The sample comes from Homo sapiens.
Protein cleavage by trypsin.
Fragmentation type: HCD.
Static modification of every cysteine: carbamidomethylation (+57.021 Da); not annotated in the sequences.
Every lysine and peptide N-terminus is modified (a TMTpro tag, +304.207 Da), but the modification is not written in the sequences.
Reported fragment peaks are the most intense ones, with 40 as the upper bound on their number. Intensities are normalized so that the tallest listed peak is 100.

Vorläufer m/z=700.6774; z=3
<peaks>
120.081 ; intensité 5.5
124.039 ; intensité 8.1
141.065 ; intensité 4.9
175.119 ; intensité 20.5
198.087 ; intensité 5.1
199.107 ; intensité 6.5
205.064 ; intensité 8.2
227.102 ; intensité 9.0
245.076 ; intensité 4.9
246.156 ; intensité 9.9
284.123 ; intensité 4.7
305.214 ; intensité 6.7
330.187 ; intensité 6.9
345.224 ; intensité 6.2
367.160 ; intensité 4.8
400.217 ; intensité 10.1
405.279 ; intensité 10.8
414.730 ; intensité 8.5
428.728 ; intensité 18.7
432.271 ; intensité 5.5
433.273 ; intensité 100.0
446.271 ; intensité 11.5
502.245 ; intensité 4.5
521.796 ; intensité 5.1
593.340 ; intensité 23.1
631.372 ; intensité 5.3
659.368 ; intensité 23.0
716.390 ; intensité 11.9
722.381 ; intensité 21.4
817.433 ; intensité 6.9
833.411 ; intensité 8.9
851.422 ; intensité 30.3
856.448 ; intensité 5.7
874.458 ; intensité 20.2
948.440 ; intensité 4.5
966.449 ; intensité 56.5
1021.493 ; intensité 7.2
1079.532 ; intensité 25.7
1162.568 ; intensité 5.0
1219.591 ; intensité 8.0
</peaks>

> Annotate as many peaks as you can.
175.119 → y1
246.156 → y2
345.224 → y3
446.271 → y4
593.340 → y5
722.381 → y6
851.422 → y7
966.449 → y8
1079.532 → y9
433.273 → b1
659.368 → b3
716.390 → b4
817.433 → b5
874.458 → b6
1021.493 → b7
833.411 → y7-H2O
948.440 → y8-H2O
1162.568 → y10-CH4SO
1219.591 → y11-CH4SO
856.448 → b6-H2O
405.279 → a1
631.372 → a3
199.107 → PE-CO internal
205.064 → GM(ox) internal
227.102 → PE internal
245.076 → DE internal
284.123 → PEG internal
120.081 → immonium F
305.214 → whole tag

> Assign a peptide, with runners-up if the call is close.
QPEGTGM(ox)IDEEFTVAR (confidence 0.99)

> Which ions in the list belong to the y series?
y1, y2, y3, y4, y5, y6, y7, y8 and y9.

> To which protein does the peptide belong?
Kinesin-1 heavy chain (KIF5B, P33176), residues 576 to 591.

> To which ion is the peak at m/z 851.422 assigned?
At m/z 851.422: y7, corresponding to the last 7 residues (EEFTVAR), charge 1+.